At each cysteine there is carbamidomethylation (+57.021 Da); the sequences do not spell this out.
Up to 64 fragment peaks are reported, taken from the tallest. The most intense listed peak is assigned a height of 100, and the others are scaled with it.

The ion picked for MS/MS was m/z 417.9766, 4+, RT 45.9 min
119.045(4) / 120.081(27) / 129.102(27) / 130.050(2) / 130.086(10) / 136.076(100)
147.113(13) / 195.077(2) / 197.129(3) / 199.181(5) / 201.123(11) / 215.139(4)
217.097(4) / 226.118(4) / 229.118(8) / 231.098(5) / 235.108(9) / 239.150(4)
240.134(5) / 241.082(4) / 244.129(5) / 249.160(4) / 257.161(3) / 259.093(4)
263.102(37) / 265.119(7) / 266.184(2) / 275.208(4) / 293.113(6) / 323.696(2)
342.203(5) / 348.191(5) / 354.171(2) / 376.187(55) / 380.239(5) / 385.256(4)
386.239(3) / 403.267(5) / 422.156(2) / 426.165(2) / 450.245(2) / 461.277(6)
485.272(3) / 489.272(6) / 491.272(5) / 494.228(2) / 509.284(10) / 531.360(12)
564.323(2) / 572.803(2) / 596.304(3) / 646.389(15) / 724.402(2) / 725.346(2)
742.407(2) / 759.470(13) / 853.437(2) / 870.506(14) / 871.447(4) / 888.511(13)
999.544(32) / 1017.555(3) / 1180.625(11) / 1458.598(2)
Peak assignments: 120.08 Imm-F, 129.10 y1-H2O, 130.09 y1-NH3, 136.08 Imm-Y, 147.11 y1, 201.12 internal-DL-CO, 229.12 internal-DL, 231.10 internal-EE-CO, 235.11 a2, 241.08 internal-EE-H2O, 244.13 internal-DK, 257.16 internal-KQ, 259.09 internal-EE, 263.10 b2, 265.12 internal-YE-CO, 266.18 y4^2+, 275.21 y2, 293.11 internal-YE, 323.70 y5^2+, 342.20 internal-DLL, 348.19 a3, 376.19 b3, 380.24 y6^2+, 385.26 y3-H2O, 386.24 y3-NH3, 403.27 y3, 422.16 internal-YEE, 461.28 a4, 485.27 internal-LDKQ, 489.27 b4, 509.28 y8^2+, 531.36 y4, 646.39 y5, 759.47 y6, 870.51 y7-H2O, 888.51 y7, 999.54 y8-H2O, 1017.56 y8, 1180.63 y9
Assignment: FDLLYEELDKQKK (99%)
Modified residues: none | Molecular formula: C77H121N17O24 | Bonds covered: 11 of 12 | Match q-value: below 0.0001 | Protein match: EDE1 protein (SMACR_08160, A0A8S8ZCT8) | Protein positions: 308-320 | Protein's organism: Sordaria macrospora | Precursor neutral mass: 1667.877 Da | Residues the ladder does not order: F1-D2

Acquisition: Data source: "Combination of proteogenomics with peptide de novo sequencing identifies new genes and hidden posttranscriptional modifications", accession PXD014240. The sample was taken from Sordaria macrospora. Conditions of this sample: strain: R19027 (wild type); genotype: wild type; genome: PRJNA391581; material: mycelium; time: 7 days; medium: BMM liquid medium; method: trypsin digestion, pH 8. The digest was prepared with trypsin.